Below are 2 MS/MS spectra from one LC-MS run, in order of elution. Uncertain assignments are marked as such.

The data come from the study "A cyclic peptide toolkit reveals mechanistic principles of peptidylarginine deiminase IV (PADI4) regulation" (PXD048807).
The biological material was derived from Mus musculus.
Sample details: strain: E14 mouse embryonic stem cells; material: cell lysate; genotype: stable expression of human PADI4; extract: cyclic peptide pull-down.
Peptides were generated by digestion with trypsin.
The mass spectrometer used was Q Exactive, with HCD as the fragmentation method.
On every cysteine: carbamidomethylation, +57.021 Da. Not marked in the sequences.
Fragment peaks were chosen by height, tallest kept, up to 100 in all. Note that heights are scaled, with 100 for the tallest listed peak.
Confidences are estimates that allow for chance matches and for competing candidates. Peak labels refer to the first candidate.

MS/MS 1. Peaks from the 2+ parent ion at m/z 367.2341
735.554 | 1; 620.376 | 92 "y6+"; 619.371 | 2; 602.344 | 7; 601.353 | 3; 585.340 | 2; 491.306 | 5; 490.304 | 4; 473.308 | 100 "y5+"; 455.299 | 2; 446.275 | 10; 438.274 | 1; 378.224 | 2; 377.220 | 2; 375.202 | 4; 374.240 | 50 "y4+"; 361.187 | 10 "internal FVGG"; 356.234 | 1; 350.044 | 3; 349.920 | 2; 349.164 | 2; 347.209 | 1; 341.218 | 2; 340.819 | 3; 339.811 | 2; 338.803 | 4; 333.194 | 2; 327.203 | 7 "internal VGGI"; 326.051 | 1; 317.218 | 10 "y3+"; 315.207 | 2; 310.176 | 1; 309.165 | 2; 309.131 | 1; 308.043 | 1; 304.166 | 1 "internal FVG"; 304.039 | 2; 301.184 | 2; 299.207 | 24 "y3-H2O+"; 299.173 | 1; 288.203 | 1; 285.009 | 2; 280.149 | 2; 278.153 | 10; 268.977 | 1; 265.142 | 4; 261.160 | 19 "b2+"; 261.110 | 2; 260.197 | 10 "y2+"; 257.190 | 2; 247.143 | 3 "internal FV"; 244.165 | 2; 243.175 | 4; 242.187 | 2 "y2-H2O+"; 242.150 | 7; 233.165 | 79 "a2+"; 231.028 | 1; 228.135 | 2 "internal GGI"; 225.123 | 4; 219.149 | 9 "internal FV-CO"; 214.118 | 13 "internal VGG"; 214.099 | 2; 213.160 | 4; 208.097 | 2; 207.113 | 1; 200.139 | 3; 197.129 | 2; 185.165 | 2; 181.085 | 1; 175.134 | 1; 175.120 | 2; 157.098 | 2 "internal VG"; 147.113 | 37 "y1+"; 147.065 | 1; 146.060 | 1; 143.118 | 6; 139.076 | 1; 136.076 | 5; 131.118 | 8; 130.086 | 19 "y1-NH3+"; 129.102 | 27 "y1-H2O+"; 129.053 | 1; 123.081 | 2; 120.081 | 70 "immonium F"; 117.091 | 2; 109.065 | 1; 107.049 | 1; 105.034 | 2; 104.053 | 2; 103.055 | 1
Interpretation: IFVGGIK
Posterior probability: 90%
Not ruled out: nothing close
Error: +0.3 ppm | Order taken from the database: none

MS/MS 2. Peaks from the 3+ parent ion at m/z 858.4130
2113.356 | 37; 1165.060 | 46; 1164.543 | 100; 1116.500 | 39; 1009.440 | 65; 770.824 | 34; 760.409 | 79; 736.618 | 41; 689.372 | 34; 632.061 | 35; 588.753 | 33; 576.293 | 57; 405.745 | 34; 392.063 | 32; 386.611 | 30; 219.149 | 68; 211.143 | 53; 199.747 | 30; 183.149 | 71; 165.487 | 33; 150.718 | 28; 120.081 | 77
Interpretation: no reliable match